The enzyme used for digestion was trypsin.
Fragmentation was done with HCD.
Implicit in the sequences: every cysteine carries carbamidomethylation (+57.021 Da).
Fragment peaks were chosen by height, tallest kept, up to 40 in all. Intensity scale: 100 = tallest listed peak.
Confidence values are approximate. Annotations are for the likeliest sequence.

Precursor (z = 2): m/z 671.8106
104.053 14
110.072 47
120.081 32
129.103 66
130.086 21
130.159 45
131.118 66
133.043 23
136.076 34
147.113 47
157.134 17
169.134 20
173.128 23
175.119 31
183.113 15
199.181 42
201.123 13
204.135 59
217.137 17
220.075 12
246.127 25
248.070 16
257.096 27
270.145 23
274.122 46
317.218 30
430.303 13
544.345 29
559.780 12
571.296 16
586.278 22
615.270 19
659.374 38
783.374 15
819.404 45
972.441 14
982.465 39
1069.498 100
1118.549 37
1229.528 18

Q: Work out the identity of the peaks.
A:
ion	m/z
y1	147.113
y2	204.135
y3	317.218
y4	430.303
y5	544.345
y6	659.374
y7	819.404
y8	982.465
y9	1069.498
y10	1229.528
y10++	615.270
b2	274.122
y1-H2O	129.103
y1-NH3	130.086
a2	246.127
CS-CO internal	220.075
CS internal	248.070
Imm-C(cam)	133.043
Imm-Y	136.076

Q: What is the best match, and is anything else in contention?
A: ICSYCN(deam)NILGK
Chance of being right: 0.90
Alternative assignments: ICSYCNN(deam)ILGK - 0.05
The peaks do not settle the modification site.

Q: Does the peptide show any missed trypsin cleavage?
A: Zero.

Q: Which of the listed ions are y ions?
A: y1, y2, y3, y4, y5, y6, y7, y8, y9 and y10.

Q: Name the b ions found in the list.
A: b2.

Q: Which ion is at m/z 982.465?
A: m/z 982.465 is identified as y8, representing the last 8 residues (YCNNILGK), charge 1+.